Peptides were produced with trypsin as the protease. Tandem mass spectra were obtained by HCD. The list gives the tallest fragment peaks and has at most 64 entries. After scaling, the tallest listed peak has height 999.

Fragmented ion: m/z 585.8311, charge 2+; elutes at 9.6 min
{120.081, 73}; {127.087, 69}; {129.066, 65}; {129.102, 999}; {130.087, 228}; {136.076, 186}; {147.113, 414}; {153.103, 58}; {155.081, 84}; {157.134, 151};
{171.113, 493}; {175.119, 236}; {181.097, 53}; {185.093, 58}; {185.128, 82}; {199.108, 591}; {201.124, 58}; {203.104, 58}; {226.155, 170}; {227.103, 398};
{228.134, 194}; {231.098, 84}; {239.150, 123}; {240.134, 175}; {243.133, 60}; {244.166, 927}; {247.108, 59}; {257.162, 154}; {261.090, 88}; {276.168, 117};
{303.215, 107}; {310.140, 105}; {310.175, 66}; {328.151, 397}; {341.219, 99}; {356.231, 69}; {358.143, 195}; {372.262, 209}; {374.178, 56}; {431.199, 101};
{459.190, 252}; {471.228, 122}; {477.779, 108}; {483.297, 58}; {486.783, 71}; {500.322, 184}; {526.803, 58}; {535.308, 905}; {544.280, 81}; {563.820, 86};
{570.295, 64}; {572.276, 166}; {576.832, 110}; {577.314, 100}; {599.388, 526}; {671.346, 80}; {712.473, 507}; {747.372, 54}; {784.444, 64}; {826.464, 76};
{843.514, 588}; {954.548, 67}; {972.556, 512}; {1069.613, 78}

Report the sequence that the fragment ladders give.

Converting the precursor at m/z 585.8311 (2+) to neutral mass gives 1169.648 Da.

y series, read from the C-terminus, starting from water plus a proton (19.018):
y1 147.113: +128.095 = K
y2 244.166: +97.053 = P
y3 372.262: +128.096 = K
y4 500.322: +128.060 = Q
y5 599.388: +99.066 = V
y6 712.473: +113.085 = L/I
y7 843.514: +131.041 = M
y8 972.556: +129.042 = E
y9 1069.613: +97.057 = P
Between the last y ion and the whole peptide (MH+): 101.04 = T

For the b series, read from the N-terminus and start from a proton (1.007):
b2 199.108: +198.101 = a gap that may be P + T (this step gives no order)
b3 328.151: +129.043 = E
b4 459.190: +131.039 = M
b5 572.276: +113.086 = L/I
b6 671.346: +99.070 = V

The peptide that matches is TPEMIVQKPK, with a calculated mass of 1169.648 Da. The ladders do not distinguish L from I.

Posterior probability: 0.99
Fragment matches: y1-H2O+ at 129.102 | y1-NH3+ at 130.087 | y1+ at 147.113 | a2+ at 171.113 | b2-H2O+ at 181.097 | b2+ at 199.108 | y2-H2O+ at 226.155 | int. PE at 227.103 | int. VQ at 228.134 | y2+ at 244.166 | int. QK at 257.162 | int. EM at 261.090 | b3-H2O+ at 310.140 | b3+ at 328.151 | int. IVQ at 341.219 | int. VQK at 356.231 | int. PEM at 358.143 | y3+ at 372.262 | a4+ at 431.199 | b4+ at 459.190 | int. PEMI at 471.228 | y8-H2O++ at 477.779 | y4-NH3+ at 483.297 | y8++ at 486.783 | y4+ at 500.322 | y9++ at 535.308 | a5+ at 544.280 | int. PEMIV at 570.295 | b5+ at 572.276 | p-H2O++ at 576.832 | p-NH3++ at 577.314 | y5+ at 599.388 | b6+ at 671.346 | y6+ at 712.473 | y7+ at 843.514 | y8-H2O+ at 954.548 | y8+ at 972.556 | y9+ at 1069.613